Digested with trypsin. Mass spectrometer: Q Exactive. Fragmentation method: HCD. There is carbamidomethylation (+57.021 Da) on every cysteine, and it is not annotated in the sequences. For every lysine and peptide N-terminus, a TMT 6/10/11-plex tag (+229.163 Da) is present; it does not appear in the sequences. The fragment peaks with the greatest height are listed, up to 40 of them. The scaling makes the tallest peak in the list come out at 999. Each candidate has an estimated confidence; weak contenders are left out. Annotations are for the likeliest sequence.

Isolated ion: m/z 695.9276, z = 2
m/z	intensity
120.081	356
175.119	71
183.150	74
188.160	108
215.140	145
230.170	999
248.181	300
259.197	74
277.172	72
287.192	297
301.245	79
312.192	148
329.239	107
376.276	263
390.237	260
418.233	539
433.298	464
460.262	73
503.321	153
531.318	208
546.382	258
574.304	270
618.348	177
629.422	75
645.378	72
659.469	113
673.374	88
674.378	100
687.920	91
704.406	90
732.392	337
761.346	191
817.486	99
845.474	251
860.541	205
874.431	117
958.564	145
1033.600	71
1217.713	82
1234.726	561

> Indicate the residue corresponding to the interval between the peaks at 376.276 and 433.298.
Between the peaks lies a gap of 57.022, matching glycine (G), for which the residue mass is 57.021.

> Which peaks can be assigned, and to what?
376.276 (y1), 433.298 (y2), 546.382 (y3), 659.469 (y4), 860.541 (y6), 287.192 (b1), 418.233 (b2), 531.318 (b3), 618.348 (b4), 732.392 (b5), 845.474 (b6), 958.564 (b7), 259.197 (a1), 390.237 (a2), 503.321 (a3), 817.486 (a6), 230.170 (whole tag)

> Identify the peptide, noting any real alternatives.
GMISNLLGK, 99%

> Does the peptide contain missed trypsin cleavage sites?
The peptide contains none.

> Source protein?
Plasminogen activator inhibitor 1 (SERPINE1, P05121), residues 169 to 177.